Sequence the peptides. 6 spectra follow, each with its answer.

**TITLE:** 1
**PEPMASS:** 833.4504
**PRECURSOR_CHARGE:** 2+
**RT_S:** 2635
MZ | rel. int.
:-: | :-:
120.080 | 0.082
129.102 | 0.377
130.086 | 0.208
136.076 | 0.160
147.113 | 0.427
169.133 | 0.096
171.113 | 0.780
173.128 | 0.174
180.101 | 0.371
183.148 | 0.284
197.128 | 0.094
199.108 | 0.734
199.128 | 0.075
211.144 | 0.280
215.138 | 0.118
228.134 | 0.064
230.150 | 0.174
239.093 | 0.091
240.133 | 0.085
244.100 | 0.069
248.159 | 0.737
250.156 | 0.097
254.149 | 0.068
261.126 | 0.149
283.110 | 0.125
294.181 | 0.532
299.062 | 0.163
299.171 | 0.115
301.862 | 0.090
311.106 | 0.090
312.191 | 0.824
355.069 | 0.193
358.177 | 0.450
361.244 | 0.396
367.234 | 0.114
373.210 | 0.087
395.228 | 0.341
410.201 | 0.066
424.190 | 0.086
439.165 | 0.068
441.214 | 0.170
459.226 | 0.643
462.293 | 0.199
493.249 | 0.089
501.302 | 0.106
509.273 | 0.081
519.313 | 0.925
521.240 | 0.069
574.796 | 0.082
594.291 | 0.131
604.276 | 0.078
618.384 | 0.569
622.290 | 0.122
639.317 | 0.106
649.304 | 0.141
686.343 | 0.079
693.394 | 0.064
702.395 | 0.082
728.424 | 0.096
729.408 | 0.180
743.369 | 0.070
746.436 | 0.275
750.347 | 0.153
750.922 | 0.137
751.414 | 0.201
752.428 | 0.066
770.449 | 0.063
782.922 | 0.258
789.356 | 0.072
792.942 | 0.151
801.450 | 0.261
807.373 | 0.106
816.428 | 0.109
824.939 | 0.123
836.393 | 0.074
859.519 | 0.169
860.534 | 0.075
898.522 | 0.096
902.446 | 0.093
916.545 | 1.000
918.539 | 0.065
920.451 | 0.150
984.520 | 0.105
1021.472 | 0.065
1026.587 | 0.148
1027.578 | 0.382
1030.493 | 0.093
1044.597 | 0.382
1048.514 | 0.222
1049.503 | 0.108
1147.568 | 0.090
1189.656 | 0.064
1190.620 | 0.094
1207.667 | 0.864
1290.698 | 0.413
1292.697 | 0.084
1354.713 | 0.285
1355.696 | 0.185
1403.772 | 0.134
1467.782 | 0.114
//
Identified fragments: 147.113: y1, 248.159: y2, 361.244: y3, 462.293: y4, 519.313: y5, 618.384: y6, 746.436: y7, 859.519: y8, 916.545: y9, 1044.597: y10, 1207.667: y11, 1354.713: y12, 1467.782: y13, 782.922: y14(2+), 199.108: b2, 312.191: b3, 459.226: b4, 622.290: b5, 750.347: b6, 807.373: b7, 920.451: b8, 1048.514: b9, 1147.568: b10, 129.102: y1-H2O, 130.086: y1-NH3, 230.150: y2-H2O, 501.302: y5-H2O, 728.424: y7-H2O, 729.408: y7-NH3, 1026.587: y10-H2O, 1027.578: y10-NH3, 1189.656: y11-H2O, 1290.698: y12-CH4SO, 750.922: y14-CH4SO(2+), 294.181: b3-H2O, 395.228: b4-CH4SO, 441.214: b4-H2O, 604.276: b5-H2O, 743.369: b7-CH4SO, 789.356: b7-H2O, 902.446: b8-H2O, 984.520: b9-CH4SO, 1030.493: b9-H2O, 171.113: a2, 594.291: a5, 801.450: prec-CH4SO(2+), 824.939: prec-NH3(2+), 183.148: internal PL-CO, 197.128: internal TL-H2O, 211.144: internal PL, 215.138: internal TL, 228.134: internal QV, 261.126: internal LM(ox), 283.110: internal M(ox)Y-CO, 299.171: internal QGL, 311.106: internal M(ox)Y, 358.177: internal PLM(ox), 373.210: internal GTLT, 424.190: internal LM(ox)Y, 439.165: internal M(ox)YQ, 521.240: internal PLM(ox)Y, 649.304: internal PLM(ox)YQ, 136.076: imm Y
Sequence: TPLM(ox)YQGLQVGTLTK (prob. 99%)
Mods: oxidation on M4 | Chemical formula: C74H124N18O23S

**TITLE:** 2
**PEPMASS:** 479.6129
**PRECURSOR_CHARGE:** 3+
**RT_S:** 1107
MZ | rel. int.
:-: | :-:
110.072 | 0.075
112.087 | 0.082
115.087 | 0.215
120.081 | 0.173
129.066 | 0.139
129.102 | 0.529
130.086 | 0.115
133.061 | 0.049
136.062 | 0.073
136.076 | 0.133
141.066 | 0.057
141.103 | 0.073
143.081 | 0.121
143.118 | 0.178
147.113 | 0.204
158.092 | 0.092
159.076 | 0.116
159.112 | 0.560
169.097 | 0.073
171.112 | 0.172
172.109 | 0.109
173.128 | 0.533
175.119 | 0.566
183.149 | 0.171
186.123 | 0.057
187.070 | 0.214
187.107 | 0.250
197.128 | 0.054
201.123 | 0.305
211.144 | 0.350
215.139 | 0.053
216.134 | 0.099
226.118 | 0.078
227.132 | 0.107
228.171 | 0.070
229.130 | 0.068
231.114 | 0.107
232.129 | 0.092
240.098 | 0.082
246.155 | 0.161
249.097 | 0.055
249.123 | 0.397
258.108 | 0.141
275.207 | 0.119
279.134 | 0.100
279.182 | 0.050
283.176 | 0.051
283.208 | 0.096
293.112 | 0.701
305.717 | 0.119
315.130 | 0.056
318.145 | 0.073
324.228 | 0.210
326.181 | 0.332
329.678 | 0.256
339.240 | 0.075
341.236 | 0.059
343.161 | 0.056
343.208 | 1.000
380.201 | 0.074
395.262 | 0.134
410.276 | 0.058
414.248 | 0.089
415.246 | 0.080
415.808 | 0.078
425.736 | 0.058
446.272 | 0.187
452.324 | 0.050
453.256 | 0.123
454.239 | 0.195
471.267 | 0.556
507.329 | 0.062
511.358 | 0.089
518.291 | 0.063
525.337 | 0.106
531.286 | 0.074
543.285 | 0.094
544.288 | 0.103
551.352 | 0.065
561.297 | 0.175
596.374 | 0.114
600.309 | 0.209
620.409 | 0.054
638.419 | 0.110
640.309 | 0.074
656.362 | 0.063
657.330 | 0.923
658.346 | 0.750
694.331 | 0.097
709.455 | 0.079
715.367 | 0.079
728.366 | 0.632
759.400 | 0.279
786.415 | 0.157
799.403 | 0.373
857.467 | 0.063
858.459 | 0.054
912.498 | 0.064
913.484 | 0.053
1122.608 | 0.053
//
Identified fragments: 175.119: y1, 246.155: y2, 343.208: y3, 172.109: y3(2+), 471.267: y4, 600.309: y5, 657.330: y6, 728.366: y7, 799.403: y8, 187.107: b2, 525.337: b5, 638.419: b6, 709.455: b7, 158.092: y1-NH3, 229.130: y2-NH3, 326.181: y3-NH3, 453.256: y4-H2O, 454.239: y4-NH3, 640.309: y6-NH3, 169.097: b2-H2O, 507.329: b5-H2O, 620.409: b6-H2O, 159.112: a2, 240.098: internal AGE-H2O, 258.108: internal AGE, 315.130: internal GEQ, 324.228: internal PLI, 339.240: internal KPL, 395.262: internal PLIA, 452.324: internal KPLI, 112.087: imm R-NH3
Sequence: VSKPLIAAGEQPAR (prob. 99%)
Mods: none | Chemical formula: C63H109N19O19

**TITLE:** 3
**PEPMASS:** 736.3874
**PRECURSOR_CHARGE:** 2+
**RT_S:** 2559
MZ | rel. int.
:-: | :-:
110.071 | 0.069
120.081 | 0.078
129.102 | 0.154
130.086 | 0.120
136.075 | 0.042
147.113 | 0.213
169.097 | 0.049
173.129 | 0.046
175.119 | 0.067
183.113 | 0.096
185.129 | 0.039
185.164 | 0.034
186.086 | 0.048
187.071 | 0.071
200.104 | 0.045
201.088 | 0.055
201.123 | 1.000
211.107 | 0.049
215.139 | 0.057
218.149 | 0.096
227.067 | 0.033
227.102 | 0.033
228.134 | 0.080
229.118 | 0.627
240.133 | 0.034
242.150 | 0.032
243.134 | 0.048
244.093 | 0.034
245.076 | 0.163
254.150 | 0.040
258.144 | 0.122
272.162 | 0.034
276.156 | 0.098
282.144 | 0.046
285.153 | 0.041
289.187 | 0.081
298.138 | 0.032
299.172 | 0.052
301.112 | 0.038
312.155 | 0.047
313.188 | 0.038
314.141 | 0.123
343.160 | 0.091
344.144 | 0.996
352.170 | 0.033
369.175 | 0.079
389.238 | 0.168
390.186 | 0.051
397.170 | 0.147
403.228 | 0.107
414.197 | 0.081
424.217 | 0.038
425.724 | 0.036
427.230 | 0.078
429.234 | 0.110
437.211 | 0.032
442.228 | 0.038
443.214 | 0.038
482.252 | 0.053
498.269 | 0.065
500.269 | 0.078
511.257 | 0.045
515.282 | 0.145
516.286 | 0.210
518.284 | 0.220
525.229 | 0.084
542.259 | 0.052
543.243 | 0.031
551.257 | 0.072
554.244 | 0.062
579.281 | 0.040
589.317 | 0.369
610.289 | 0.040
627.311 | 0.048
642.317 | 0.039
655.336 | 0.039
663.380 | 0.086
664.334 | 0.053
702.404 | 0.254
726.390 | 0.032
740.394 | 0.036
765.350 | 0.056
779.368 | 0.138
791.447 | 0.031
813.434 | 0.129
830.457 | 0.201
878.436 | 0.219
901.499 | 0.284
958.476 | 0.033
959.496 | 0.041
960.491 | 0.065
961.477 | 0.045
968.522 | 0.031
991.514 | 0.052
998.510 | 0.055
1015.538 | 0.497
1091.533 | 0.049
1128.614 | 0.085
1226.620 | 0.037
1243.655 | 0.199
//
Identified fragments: 147.113: y1, 276.156: y2, 389.238: y3, 518.284: y4, 589.317: y5, 702.404: y6, 830.457: y7, 901.499: y8, 1015.538: y9, 1128.614: y10, 1243.655: y11, 229.118: b2, 344.144: b3, 642.317: b6, 129.102: y1-H2O, 130.086: y1-NH3, 258.144: y2-H2O, 500.269: y4-H2O, 813.434: y7-NH3, 998.510: y9-NH3, 1226.620: y11-NH3, 211.107: b2-H2O, 554.244: b5-NH3, 201.123: a2, 185.129: internal IA, 186.086: internal NA, 200.104: internal AQ, 201.088: internal AE, 215.139: internal EL-CO, 227.067: internal ED-H2O, 228.134: internal IN, 242.150: internal QI, 243.134: internal EL, 245.076: internal ED, 299.172: internal INA, 313.188: internal AQI, 343.160: internal DIN, 414.197: internal DINA, 427.230: internal INAQ, 442.228: internal QIAE, 443.214: internal AELE
Sequence: VEDINAQIAELEK (prob. 99%)
Mods: none | Chemical formula: C63H106N16O24

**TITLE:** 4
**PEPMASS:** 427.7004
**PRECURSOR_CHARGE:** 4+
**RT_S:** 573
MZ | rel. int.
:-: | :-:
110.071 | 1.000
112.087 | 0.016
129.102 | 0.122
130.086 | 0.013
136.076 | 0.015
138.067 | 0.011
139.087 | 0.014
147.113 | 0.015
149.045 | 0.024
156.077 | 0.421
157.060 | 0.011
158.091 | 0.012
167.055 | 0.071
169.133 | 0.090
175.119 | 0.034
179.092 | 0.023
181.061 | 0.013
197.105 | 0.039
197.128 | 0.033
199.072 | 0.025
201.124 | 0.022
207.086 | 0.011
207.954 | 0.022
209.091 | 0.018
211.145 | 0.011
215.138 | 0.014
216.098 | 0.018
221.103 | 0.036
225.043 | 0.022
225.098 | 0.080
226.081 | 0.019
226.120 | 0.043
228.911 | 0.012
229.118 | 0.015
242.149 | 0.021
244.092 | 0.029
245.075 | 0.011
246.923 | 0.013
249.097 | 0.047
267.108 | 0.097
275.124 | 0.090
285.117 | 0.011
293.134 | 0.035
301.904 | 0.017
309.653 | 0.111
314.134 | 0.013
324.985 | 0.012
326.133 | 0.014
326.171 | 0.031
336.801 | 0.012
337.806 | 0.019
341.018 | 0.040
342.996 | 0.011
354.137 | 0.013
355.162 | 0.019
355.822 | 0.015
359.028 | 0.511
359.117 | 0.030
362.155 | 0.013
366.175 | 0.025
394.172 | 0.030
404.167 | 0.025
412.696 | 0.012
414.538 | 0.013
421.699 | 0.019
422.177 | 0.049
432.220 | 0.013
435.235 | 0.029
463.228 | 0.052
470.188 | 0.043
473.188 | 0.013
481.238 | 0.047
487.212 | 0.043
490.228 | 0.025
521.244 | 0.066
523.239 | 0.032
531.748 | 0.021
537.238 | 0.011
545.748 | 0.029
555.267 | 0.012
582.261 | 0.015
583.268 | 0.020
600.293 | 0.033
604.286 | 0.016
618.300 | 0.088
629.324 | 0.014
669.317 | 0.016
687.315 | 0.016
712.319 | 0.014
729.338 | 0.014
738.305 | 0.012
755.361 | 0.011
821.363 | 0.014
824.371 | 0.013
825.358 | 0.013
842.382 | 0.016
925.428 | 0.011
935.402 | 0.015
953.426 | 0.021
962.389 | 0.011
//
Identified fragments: 156.077: y1, 293.134: y2, 422.177: y3, 521.244: y4, 618.300: y5, 309.653: y5(2+), 755.361: y6, 842.382: y7, 421.699: y7(2+), 490.228: y8(2+), 487.212: b4, 600.293: b5, 729.338: b6, 953.426: b8, 545.748: b9(2+), 138.067: y1-H2O, 275.124: y2-H2O, 404.167: y3-H2O, 824.371: y7-H2O, 412.696: y7-H2O(2+), 226.120: b2-NH3, 355.162: b3-NH3, 470.188: b4-NH3, 583.268: b5-NH3, 712.319: b6-NH3, 537.238: b9-NH3(2+), 925.428: a8, 169.133: internal PV-CO, 197.128: internal PV, 201.124: internal DL-CO, 207.086: internal HS-H2O, 216.098: internal NE-CO, 225.098: internal HS, 226.081: internal NE-H2O, 229.118: internal DL, 244.092: internal NE, 245.075: internal ED, 249.097: internal EH-H2O, 267.108: internal EH, 326.171: internal PVE, 354.137: internal EHS, 359.117: internal NED, 362.155: internal HSH, 366.175: internal VEH, 463.228: internal HPVE, 110.071: imm H
Sequence: KNEDLEHSHPVEHH (prob. 99%)
Mods: none | Chemical formula: C72H106N24O25

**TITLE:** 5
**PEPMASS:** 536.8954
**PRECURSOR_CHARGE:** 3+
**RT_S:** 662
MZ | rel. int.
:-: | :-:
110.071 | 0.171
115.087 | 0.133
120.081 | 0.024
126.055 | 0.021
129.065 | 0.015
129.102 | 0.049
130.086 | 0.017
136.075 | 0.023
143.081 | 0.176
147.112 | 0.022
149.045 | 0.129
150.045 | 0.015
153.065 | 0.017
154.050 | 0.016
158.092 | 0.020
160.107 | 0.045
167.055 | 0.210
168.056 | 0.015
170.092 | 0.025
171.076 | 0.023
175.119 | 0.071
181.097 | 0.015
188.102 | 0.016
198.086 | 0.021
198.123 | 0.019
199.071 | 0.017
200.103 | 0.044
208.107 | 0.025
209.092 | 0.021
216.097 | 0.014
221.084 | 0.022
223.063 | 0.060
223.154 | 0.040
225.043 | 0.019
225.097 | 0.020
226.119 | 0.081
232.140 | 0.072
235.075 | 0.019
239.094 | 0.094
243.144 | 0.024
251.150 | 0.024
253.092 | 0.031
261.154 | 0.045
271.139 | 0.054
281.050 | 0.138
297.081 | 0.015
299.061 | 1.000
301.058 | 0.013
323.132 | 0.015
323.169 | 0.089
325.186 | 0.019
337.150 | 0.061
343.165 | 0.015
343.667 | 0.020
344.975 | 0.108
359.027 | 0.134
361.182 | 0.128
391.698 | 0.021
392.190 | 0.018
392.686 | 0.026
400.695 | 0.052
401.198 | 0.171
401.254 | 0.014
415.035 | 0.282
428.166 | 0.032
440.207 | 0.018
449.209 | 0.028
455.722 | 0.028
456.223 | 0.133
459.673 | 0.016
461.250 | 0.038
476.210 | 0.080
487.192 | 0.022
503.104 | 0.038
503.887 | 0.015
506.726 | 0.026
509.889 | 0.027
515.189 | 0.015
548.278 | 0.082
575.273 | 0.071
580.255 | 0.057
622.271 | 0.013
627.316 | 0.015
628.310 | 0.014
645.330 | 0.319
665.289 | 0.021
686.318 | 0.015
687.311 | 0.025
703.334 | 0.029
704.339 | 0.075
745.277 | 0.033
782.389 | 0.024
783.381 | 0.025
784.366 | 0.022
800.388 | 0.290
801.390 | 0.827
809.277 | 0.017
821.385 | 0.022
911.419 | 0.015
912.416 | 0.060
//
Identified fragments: 175.119: y1, 461.250: y4, 548.278: y5, 645.330: y6, 323.169: y6(2+), 782.389: y7, 391.698: y7(2+), 449.209: y8(2+), 506.726: y9(2+), 580.255: y10(2+), 216.097: b2, 158.092: y1-NH3, 627.316: y6-H2O, 628.310: y6-NH3, 440.207: y8-H2O(2+), 198.086: b2-H2O, 199.071: b2-NH3, 809.277: b7-H2O, 188.102: a2, 110.071: imm H, 120.081: imm F
Sequence: QSSM(ox)FDDHPSSQAR (prob. 99%)
Mods: oxidation on M4 | Chemical formula: C64H97N21O26S

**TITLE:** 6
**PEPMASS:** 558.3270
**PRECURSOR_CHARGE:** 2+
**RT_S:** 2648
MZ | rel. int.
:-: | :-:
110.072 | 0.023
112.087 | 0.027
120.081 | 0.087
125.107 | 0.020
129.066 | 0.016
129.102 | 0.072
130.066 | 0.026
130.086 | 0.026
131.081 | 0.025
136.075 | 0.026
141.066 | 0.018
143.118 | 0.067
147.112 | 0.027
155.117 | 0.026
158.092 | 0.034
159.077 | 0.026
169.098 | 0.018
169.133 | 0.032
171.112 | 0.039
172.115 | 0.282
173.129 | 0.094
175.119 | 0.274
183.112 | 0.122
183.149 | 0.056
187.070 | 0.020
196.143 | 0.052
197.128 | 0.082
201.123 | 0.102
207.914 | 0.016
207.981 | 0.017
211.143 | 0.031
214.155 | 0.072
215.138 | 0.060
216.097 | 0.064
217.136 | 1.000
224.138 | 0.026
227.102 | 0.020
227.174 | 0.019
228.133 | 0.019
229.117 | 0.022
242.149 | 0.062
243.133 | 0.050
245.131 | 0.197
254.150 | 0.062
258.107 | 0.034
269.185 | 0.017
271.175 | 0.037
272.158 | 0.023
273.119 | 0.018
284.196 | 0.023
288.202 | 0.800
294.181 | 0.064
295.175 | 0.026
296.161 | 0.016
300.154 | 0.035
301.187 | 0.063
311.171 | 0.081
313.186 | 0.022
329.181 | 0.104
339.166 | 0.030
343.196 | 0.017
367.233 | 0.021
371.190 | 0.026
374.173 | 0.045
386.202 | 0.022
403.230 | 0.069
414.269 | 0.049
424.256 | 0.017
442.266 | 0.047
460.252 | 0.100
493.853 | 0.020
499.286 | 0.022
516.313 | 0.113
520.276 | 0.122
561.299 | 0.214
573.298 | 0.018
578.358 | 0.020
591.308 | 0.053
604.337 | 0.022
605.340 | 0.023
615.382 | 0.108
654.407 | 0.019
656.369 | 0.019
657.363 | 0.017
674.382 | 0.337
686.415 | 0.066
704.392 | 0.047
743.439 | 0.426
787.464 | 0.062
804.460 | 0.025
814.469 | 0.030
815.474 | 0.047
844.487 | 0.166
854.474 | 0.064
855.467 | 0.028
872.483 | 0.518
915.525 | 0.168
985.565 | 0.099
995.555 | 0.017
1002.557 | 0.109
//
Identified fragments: 175.119: y1, 403.230: y3, 460.252: y4, 561.299: y5, 674.382: y6, 787.464: y7, 844.487: y8, 915.525: y9, 1002.557: y10, 201.123: b2, 272.158: b3, 329.181: b4, 442.266: b5, 158.092: y1-NH3, 273.119: y2-NH3, 386.202: y3-NH3, 656.369: y6-H2O, 183.112: b2-H2O, 254.150: b3-H2O, 311.171: b4-H2O, 424.256: b5-H2O, 173.129: a2, 301.187: a4, 414.269: a5, 216.097: internal SAG, 242.149: internal AGI, 284.196: internal GIL, 112.087: imm R-NH3
Sequence: LSAGILTGLDR (prob. 98%)
Mods: none | Chemical formula: C48H86N14O16

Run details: The enzyme used for digestion was trypsin. The measurements used Q Exactive as the mass spectrometer and HCD for fragmentation.